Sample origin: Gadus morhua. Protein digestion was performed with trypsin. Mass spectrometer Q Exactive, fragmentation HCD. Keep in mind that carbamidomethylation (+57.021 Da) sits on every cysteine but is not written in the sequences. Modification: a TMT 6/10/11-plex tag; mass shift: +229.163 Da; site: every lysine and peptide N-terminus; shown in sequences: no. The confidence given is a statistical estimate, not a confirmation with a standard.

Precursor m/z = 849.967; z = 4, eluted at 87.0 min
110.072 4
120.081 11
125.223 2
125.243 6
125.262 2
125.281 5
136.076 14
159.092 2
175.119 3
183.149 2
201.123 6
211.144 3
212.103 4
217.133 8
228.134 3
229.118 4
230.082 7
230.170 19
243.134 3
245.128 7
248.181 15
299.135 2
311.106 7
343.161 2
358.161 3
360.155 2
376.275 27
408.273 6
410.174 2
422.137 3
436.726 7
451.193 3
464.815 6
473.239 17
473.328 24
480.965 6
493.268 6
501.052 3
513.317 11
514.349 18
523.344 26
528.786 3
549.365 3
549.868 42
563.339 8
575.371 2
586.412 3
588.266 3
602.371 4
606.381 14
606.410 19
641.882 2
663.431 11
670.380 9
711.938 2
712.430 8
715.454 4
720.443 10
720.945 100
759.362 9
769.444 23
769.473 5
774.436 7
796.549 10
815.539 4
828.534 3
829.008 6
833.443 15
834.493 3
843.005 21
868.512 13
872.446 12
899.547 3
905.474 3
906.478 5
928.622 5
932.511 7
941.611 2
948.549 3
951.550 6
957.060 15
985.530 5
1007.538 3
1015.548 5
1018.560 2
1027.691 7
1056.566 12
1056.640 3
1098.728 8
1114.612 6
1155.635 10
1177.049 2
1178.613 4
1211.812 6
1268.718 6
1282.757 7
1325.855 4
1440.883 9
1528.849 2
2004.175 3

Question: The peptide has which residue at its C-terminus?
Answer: Lysine, i.e. K.

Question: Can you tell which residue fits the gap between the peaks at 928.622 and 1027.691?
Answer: The peaks are 99.069 apart, matching valine (V) with residue mass 99.068.

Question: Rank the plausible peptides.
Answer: KVEIVAINDPFIDLEYM(+15.99)VYM(+15.99)FK - firm, 99%

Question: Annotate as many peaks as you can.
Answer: F immonium 120.081; Y immonium 136.076; internal VE-28 201.123; internal PF-28 217.133; internal IN 228.134; internal VE 229.118; tag ion 230.170; internal EI 243.134; internal PF 245.128; internal YM(+15.99) 311.106; internal IND 343.161; internal DLE 358.161; internal DPF 360.155; y1 376.275; b3(2+) 408.273; internal YM(+15.99)V 410.174; b4(2+) 464.815; internal DPFI 473.239; b5(2+) 514.349; y2 523.344; b6(2+) 549.868; y3-64 606.381; b7(2+) 606.410; b8(2+) 663.431; y3 670.380; b9-18(2+) 711.938; b9-17(2+) 712.430; b9(2+) 720.945; y4-64 769.444; b10(2+) 769.473; b3 815.539; y4 833.443; b11-17(2+) 834.493; b11(2+) 843.005; y5-64 868.512; b12(2+) 899.547; b4 928.622; y5 932.511; b13-17(2+) 948.549; b13(2+) 957.060; y6-64 1015.548; b5 1027.691; b6 1098.728; y7-64 1178.613; b7 1211.812; b8 1325.855; b9 1440.883
Looks chimeric with: SFVPNMIGGASQADLAVLVISAR, charge 3, m/z 849.14; its peaks: y1 175.119; b3 563.339; b5 774.436; y8 828.534; b6 905.474; y9 941.611; b7 1018.560; y10 1056.640